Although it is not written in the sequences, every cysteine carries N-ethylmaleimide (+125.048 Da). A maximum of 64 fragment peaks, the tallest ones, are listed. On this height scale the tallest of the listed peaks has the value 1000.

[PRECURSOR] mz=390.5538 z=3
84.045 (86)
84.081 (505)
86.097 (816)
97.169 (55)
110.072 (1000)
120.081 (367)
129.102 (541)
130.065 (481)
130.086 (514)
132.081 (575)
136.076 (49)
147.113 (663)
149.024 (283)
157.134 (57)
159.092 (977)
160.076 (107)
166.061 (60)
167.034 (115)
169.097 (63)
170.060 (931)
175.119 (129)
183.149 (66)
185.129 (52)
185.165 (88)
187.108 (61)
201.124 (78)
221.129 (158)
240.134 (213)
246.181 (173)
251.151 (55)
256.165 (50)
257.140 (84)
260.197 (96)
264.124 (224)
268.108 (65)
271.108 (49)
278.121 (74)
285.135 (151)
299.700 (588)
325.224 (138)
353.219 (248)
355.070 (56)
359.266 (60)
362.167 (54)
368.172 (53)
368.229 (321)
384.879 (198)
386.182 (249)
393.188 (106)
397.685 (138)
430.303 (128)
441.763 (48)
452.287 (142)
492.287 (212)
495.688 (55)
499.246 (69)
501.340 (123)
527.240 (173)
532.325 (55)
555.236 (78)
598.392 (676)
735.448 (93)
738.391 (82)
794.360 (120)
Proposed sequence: WTFHPAALVK
Confidence: confident, 99%
Molecular formula: C58H84N14O12
Bond coverage: 9 of 9
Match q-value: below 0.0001
Protein: RING-type E3 ubiquitin transferase (mib2, Q9VJ14)
Residues: 312-321
Taxon: Drosophila melanogaster
Observed mass: 1168.640 Da
Peak labels: 147.113 is y1 | 246.181 is y2 | 359.266 is y3 | 430.303 is y4 | 501.340 is y5 | 598.392 is y6 | 299.700 is y6 2+ | 735.448 is y7 | 368.229 is y7 2+ | 441.763 is y8 2+ | 492.287 is y9 2+ | 129.102 is y1-H2O | 130.086 is y1-NH3 | 384.879 is p-NH3 3+ | 157.134 is int. AL-CO | 169.097 is int. PA | 185.129 is int. AL | 240.134 is int. PAA | 256.165 is int. AAL | 257.140 is int. FH-CO | 285.135 is int. FH | 353.219 is int. PAAL | 368.172 is int. TFH-H2O | 386.182 is int. TFH | 452.287 is int. PAALV | 84.081 is immonium K-NH3 | 86.097 is immonium L/I | 110.072 is immonium H | 120.081 is immonium F | 159.092 is immonium W

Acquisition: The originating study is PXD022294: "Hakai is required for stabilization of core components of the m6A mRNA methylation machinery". Sample from Drosophila melanogaster. The protease here was trypsin. Note that the data were acquired on Q Exactive Plus with HCD fragmentation.